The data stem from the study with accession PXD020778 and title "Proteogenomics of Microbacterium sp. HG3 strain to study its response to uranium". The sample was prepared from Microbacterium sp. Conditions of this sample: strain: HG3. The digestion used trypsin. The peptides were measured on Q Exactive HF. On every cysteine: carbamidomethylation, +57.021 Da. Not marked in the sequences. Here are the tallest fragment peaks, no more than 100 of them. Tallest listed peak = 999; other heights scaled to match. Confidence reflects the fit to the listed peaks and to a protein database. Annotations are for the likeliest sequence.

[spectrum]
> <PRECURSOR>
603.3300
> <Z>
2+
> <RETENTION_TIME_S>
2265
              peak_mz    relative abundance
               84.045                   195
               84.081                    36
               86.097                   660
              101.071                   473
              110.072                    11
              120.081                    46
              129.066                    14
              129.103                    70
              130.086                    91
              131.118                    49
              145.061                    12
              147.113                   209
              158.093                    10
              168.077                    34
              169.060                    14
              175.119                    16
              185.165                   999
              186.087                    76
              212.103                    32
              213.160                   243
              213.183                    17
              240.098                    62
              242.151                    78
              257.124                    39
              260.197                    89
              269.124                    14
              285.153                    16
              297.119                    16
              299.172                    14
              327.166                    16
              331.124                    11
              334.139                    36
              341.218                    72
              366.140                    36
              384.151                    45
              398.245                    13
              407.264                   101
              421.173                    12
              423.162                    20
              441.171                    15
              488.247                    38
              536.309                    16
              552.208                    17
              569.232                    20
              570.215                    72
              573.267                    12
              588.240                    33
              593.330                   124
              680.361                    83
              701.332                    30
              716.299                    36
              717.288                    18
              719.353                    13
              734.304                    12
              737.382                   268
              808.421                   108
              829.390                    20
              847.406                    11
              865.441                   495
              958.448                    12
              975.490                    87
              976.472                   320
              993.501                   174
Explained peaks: y1 147.11 | y2 260.20 | y3 407.26 | y4 536.31 | y5 593.33 | y6 680.36 | y7 737.38 | y8 808.42 | y9 865.44 | y10 993.50 | b2 213.16 | b3 341.22 | y1-H2O 129.10 | y1-NH3 130.09 | y10-H2O 975.49 | y10-NH3 976.47 | y10-H2O++ 488.25 | a2 185.17 | int(GA) 129.07 | int(GS) 145.06 | int(QG-CO) 158.09 | int(QG) 186.09 | int(IQ) 242.15 | int(QGA) 257.12 | int(IQG) 299.17 | int(GSGE) 331.12 | int(GEF) 334.14 | int(SGEF) 421.17 | imm. E-H2O 84.05 | imm. K-NH3 84.08 | imm. L/I 86.10 | imm. Q 101.07 | imm. F 120.08
Likeliest peptide: VIQGAGSGEFLK - almost certain
Modified residues: none
Chemical formula: C54H88N14O17
Precursor error: +0.2 ppm
Matched intensity: 88%
Order not fixed by the main ion series: V1-I2